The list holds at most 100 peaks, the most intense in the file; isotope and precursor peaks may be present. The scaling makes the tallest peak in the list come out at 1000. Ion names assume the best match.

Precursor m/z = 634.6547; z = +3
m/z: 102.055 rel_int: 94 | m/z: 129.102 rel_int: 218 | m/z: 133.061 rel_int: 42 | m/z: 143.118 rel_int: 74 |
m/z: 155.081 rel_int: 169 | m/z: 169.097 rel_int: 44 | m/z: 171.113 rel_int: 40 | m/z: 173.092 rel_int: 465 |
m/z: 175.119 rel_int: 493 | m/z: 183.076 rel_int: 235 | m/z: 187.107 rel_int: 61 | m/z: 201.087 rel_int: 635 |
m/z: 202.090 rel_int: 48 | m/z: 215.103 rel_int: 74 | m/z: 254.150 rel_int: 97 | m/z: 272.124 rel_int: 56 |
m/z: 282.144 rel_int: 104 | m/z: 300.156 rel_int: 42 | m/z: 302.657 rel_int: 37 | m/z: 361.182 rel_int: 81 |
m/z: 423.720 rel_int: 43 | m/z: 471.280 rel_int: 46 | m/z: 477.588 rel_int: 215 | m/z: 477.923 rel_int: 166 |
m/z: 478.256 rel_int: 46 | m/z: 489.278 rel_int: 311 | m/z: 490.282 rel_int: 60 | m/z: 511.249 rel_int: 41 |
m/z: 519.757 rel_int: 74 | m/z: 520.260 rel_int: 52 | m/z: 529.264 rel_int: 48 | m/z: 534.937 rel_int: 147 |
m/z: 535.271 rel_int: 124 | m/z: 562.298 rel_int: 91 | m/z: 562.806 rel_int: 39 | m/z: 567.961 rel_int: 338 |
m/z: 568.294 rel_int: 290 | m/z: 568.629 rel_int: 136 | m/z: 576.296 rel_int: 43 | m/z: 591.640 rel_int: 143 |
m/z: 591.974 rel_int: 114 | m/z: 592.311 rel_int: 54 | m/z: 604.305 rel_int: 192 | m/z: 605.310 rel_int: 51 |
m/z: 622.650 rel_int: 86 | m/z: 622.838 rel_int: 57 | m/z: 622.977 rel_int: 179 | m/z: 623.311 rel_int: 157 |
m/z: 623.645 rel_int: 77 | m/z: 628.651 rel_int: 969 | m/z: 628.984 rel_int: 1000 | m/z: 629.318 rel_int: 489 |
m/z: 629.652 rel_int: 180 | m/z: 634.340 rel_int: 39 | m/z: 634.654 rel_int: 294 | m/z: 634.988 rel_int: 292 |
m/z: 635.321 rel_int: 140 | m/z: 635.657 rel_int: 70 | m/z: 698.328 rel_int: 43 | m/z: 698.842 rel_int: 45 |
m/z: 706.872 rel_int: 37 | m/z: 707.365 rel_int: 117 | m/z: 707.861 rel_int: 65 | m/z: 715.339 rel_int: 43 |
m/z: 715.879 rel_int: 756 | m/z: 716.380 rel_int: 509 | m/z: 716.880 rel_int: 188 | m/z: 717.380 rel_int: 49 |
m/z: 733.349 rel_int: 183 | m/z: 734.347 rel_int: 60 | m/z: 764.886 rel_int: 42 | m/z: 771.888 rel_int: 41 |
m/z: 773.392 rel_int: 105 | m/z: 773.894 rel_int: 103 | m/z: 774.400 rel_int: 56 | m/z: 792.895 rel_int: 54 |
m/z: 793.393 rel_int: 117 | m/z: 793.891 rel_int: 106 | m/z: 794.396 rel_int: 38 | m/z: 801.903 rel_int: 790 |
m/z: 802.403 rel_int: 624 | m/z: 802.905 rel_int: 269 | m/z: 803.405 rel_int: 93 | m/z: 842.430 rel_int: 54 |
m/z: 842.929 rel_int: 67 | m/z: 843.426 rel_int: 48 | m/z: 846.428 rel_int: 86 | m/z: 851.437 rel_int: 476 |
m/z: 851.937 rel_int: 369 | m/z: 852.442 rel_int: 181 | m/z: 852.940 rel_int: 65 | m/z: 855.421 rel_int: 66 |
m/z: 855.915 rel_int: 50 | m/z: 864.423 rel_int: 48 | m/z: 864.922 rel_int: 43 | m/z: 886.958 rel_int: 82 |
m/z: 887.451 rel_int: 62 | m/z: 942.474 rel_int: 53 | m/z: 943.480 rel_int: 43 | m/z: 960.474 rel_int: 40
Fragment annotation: 175.119 [y1 +R], 361.182 [y3 +AD], 489.278 [y4 +K], 604.305 [y5 +D], 302.657 [y5++], 733.349 [y6 +E], 846.428 [y7 +I], 423.720 [y7++], 960.474 [y8 +N], 622.838 [y10++ +RK], 715.879 [y11++ +W], 773.392 [y12++ +D], 801.903 [y13++ +G], 534.937 [y13+++], 851.437 [y14++ +V], 567.961 [y14+++], 886.958 [y15++ +A], 591.640 [y15+++], 201.087 [b2 +EA], 300.156 [b3 +V], 942.474 [b8], 864.423 [b15++], 715.339 [y6-H2O], 706.872 [y11-H2O++], 707.365 [y11-NH3++], 764.886 [y12-NH3++], 792.895 [y13-H2O++], 793.393 [y13-NH3++], 842.430 [y14-H2O++], 842.929 [y14-NH3++], 183.076 [b2-H2O], 282.144 [b3-H2O], 519.757 [b9-H2O++], 576.296 [b10-H2O++], 698.328 [b12-H2O++], 855.421 [b15-H2O++], 102.055 [a1], 173.092 [a2], 628.651 [p-H2O+++], 634.654 [p+++], 143.118 [int AV-CO], 171.113 [int AV], 272.124 [int VGD], 471.280 [int WRK], 202.090 [b2 isotope], 490.282 [y4 isotope], 520.260 [b9-H2O++ isotope], 535.271 [y13+++ isotope], 568.294 [y14+++ isotope], 568.629 [y14+++ 2nd isotope], 591.974 [y15+++ isotope], 592.311 [y15+++ 2nd isotope], 605.310 [y5 isotope], 628.984 [p-H2O+++ isotope], 629.318 [p-H2O+++ 2nd isotope], 629.652 [p-H2O+++ 3rd isotope], 634.988 [p+++ isotope], 635.321 [p+++ 2nd isotope], 635.657 [p+++ 3rd isotope], 707.861 [y11-NH3++ isotope], 716.380 [y11++ isotope], 716.880 [y11++ 2nd isotope], 717.380 [y11++ 3rd isotope], 734.347 [y6 isotope], 773.894 [y12++ isotope], 774.400 [y12++ 2nd isotope], 793.891 [y13-NH3++ isotope], 794.396 [y13-NH3++ 2nd isotope], 802.403 [y13++ isotope], 802.905 [y13++ 2nd isotope], 803.405 [y13++ 3rd isotope], 843.426 [y14-NH3++ isotope], 851.937 [y14++ isotope], 852.442 [y14++ 2nd isotope], 852.940 [y14++ 3rd isotope], 855.915 [b15-H2O++ isotope], 864.922 [b15++ isotope], 943.480 [b8 isotope]
Rank 1: EAVGDWRKNIEDKADR
Conf.: 99%
PTMs: none
Calculated monoisotopic mass: 1900.9391 Da
Explained intensity: 88%
Bond coverage: 13 of 15

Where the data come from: In terms of species, the sample is from Siniperca chuatsi. Sample conditions: material: fermented fish (Chouguiyu); treatment: spontaneous fermentation; time: 8 days fermentation; extract: peptide extract (0.01 M HCl, ethanol deproteinised). The peptides under study were measured in the absence of a protease digestion step. MS/MS on Q Exactive HF, fragmentation by HCD.